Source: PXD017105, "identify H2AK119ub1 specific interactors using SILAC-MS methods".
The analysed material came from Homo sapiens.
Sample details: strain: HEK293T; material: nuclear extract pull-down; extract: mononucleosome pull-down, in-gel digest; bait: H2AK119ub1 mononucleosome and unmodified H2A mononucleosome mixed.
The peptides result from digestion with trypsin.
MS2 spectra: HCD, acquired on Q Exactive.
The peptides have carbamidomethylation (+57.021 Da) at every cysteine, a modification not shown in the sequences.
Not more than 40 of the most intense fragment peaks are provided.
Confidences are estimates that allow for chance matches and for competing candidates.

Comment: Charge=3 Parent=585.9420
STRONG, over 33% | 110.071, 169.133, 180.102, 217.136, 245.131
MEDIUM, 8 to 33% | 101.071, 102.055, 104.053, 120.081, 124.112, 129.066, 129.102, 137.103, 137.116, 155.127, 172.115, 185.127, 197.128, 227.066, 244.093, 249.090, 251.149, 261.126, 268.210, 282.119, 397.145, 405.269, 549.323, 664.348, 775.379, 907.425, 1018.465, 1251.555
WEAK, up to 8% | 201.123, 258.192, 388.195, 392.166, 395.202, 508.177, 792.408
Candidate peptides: {"IMIM[Oxidation]TDQDQDGSHIK[Label:13C(6)15N(2)]": 0.70, "IM[Oxidation]IMTDQDQDGSHIK[Label:13C(6)15N(2)]": 0.25}
Measured neutral mass: 1754.804 Da
Fragment ions for the leading candidate: y1 at 155.127, y2 at 268.210, y3 at 405.269, y5 at 549.323, y6 at 664.348, y7 at 792.408, y8 at 907.425, y11 at 1251.555, b2 at 245.131, y1-H2O at 137.116, y7-NH3 at 775.379, y7-NH3²⁺ at 388.195, y9-NH3 at 1018.465, a2 at 217.136, DQ internal at 244.093, M[Oxidation]T internal at 249.090, HI internal at 251.149, IM[Oxidation] internal at 261.126, GSH internal at 282.119, MIM[Oxidation] internal at 392.166, GSHI internal at 395.202, DGSH internal at 397.145, immonium Q at 101.071, immonium M at 104.053, immonium H at 110.071